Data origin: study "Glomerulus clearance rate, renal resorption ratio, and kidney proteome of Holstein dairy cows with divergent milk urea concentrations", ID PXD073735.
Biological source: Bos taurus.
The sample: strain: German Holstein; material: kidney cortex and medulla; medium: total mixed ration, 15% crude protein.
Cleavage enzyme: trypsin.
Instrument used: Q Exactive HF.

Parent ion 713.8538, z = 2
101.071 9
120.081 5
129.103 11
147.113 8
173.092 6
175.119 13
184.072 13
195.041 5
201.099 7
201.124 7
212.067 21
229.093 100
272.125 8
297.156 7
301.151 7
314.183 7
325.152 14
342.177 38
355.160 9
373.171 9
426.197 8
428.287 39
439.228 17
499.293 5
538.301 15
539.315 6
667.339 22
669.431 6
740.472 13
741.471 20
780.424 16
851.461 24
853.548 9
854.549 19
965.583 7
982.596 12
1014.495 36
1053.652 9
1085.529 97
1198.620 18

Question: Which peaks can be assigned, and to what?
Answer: {"175.119": "y1 +R", "439.228": "y3 +TY", "538.301": "y4 +V", "667.339": "y5 +E", "780.424": "y6 +L", "851.461": "y7 +A", "1014.495": "y8 +M(diox)", "1085.529": "y9 +A", "1198.620": "y10 +I", "229.093": "b2 +NN", "342.177": "b3 +I", "212.067": "b2-NH3", "325.152": "b3-NH3", "201.099": "a2", "314.183": "a3", "201.124": "VT internal"}

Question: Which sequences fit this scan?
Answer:
- NNIAM(diox)ALEVTYR [0.90]

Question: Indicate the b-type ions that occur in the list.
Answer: b2 and b3.